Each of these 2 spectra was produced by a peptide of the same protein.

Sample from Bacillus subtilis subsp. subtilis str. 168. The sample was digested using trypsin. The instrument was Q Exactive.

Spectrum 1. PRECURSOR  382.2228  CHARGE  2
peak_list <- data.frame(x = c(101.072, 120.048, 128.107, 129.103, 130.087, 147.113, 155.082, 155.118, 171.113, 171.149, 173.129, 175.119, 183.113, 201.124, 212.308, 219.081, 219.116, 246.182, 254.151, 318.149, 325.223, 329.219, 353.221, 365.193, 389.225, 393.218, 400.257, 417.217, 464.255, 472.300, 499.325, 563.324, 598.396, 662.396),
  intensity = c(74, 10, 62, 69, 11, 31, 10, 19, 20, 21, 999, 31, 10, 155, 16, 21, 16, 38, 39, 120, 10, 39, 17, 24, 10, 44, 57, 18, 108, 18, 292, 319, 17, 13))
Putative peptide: TVVAM(ox)VK (99%)
Annotated peaks: 129.103 (y1-H2O) | 130.087 (y1-NH3) | 147.113 (y1) | 171.113 (int VA) | 173.129 (a2) | 183.113 (b2-H2O) | 201.124 (b2) | 219.081 (int AM(ox)) | 246.182 (y2) | 318.149 (int VAM(ox)) | 329.219 (y3-CH4SO) | 353.221 (b4-H2O) | 393.218 (y3) | 400.257 (y4-CH4SO) | 417.217 (int VVAM(ox)) | 464.255 (y4) | 499.325 (y5-CH4SO) | 563.324 (y5) | 598.396 (y6-CH4SO) | 662.396 (y6)

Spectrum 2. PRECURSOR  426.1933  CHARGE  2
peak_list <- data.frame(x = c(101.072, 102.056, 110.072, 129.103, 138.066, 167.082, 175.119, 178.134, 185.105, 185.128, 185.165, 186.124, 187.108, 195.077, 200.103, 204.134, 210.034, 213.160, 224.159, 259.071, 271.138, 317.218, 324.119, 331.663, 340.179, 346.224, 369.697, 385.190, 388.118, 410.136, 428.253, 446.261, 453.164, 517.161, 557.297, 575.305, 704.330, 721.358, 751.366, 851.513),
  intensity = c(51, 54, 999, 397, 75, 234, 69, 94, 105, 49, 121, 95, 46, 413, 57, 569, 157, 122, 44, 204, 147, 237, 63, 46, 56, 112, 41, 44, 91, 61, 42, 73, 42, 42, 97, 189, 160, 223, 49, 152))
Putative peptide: EM(ox)EEIGK (99%)
Annotated peaks: 102.056 (a1) | 129.103 (y1-H2O) | 186.124 (y2-H2O) | 187.108 (y2-NH3) | 204.134 (y2) | 259.071 (b2-H2O) | 317.218 (y3) | 388.118 (b3-H2O) | 428.253 (y4-H2O) | 446.261 (y4) | 517.161 (b4-H2O) | 557.297 (y5-H2O) | 575.305 (y5) | 704.330 (y6-H2O)

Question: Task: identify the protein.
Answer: Probable fructose-bisphosphate aldolase (fbaA, P13243).

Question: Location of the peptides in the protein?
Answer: TVVAMVK (62-68), EMEEIGK (194-200).

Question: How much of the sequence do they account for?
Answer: The protein has 285 residues and they cover 14 of them (5%).